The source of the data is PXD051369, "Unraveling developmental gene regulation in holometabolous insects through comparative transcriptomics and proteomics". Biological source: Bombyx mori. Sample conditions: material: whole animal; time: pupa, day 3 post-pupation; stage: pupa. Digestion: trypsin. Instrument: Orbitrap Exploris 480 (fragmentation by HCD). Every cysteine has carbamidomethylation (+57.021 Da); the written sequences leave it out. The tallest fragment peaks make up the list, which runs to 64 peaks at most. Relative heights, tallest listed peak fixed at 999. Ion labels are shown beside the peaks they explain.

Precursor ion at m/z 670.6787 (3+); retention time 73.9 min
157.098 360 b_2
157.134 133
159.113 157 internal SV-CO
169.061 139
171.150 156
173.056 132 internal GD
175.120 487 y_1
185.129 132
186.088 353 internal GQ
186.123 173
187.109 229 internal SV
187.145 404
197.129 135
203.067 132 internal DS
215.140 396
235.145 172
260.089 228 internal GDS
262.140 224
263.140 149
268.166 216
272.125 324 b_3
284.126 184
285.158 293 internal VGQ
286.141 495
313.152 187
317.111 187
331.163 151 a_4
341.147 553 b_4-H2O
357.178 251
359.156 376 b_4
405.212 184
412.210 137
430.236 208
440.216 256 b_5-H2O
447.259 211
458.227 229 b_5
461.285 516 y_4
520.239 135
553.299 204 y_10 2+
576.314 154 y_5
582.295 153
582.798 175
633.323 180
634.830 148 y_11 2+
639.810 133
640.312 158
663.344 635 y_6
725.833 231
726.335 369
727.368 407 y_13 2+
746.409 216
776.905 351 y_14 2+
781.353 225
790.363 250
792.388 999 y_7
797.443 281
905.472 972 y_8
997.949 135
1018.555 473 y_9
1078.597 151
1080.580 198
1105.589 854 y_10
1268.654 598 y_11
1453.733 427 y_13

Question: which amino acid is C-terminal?
R (arginine).

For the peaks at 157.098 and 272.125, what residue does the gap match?
A residue mass of 115.027, that of aspartate (D), matches the observed gap of 115.027.

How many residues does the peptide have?
Residue count: 19.

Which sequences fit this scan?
{"VGDSVVGQYSLLESDGTKR": "99%"}